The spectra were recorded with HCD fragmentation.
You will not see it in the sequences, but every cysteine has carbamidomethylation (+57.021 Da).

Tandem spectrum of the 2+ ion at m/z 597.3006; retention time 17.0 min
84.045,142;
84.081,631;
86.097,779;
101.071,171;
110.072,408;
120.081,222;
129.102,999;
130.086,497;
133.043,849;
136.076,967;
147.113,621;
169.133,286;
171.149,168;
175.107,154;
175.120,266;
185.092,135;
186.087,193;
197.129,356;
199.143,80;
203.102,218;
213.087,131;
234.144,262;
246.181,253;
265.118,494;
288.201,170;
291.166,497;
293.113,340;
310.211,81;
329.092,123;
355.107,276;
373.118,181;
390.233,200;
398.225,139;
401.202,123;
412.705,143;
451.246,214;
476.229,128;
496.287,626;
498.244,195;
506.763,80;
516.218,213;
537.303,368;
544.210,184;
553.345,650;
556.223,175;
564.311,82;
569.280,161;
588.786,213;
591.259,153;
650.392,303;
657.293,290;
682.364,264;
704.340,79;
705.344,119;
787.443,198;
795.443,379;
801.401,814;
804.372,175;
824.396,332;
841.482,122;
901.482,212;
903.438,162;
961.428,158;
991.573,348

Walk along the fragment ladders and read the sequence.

Neutral mass 1192.587 Da (precursor m/z 597.3006, 2+).

From the C-terminus, the y series, with water plus one proton (19.018) as its origin:
y1 147.113: +128.095 = K
y2 234.144: +87.031 = S
y3 291.166: +57.022 = G
y4 390.233: +99.067 = V
y5 537.303: +147.070 = F
y6 650.392: +113.089 = L/I
y7 787.443: +137.051 = H
y8 901.482: +114.039 = N
Subtract the last y ion from the whole peptide (MH+): 292.11 = possibly E + Y (order not shown)

b ladder, read from the N-terminal end, beginning with a proton (1.007):
b2 293.113: +292.106 = possibly E + Y (order not shown)
b4 544.210: +251.097 = possibly H + N (order not shown)
b5 657.293: +113.083 = L/I
b6 804.372: +147.079 = F
b7 903.438: +99.066 = V
Whole peptide (MH+, less water) minus the last b ion: 272.15 = an open gap

Combined: [gap 292.106]NHLFVGSK. These steps give only the mass of each gap. Mass does not tell L from I, so L stands for either.

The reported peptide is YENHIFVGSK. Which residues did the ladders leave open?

YE accounts for the 292.106 gap (calc. 292.106).
Whole peptide: calculated 1192.588 Da, measured 1192.587.

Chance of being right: 99%
Marked peaks:
129.10 → y1-H2O
136.08 → Y immonium
86.10 → L/I immonium
84.08 → K-NH3 immonium
147.11 → y1
130.09 → y1-NH3
291.17 → y3
265.12 → a2
110.07 → H immonium
537.30 → y5
293.11 → b2
650.39 → y6
657.29 → b5
234.14 → y2
120.08 → F immonium
451.25 → y8++
588.79 → parent-NH3++
516.22 → a4
901.48 → y8
390.23 → y4
787.44 → y7
544.21 → b4
804.37 → b6
903.44 → b7
84.05 → E-H2O immonium
506.76 → y9-H2O++